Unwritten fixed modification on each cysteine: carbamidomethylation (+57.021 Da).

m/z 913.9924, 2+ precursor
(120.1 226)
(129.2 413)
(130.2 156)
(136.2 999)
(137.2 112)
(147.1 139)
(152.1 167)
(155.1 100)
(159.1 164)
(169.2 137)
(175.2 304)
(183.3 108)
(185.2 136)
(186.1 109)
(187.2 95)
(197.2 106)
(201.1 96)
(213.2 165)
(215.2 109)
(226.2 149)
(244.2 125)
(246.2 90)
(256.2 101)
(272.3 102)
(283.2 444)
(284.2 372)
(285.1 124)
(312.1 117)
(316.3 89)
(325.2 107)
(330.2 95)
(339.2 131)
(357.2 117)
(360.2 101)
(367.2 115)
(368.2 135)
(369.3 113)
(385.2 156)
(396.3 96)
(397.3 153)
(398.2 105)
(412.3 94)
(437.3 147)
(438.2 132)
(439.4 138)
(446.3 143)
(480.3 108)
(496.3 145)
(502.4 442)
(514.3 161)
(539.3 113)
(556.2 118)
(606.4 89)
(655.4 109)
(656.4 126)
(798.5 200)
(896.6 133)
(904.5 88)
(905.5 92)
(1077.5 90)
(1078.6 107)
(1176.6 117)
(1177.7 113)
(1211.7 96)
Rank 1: KPWIMPDEVDVATVVK [90%]
Mass error: +3.0 ppm
Cleavages seen: 8 of 15
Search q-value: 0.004
Protein's organism: Escherichia coli
Order not shown by the fragments: K1-P2, I4-M5, P6-D7, E8-D10, V11-A12, T13-V14
Marked peaks: 147.1 [y(1)], 246.2 [y(2)], 446.3 [y(4)], 480.3 [y(9)++], 226.2 [b(2)], 412.3 [b(3)], 656.4 [b(5)], 1211.7 [b(10)], 129.2 [y(1)-H2O], 1078.6 [b(9)-H2O], 159.1 [imm. W]

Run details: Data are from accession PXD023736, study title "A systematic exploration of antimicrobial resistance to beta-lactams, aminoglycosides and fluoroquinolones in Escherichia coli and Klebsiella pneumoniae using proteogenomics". Material from Escherichia coli was analysed. Recorded for this sample: material: cell pellet; medium: Mueller-Hinton II broth; time: overnight culture. Enzyme: trypsin. For these measurements the instrument was Orbitrap Fusion Lumos and fragmentation was done by HCD. MS2 resolution: low (0.5 m/z tolerance).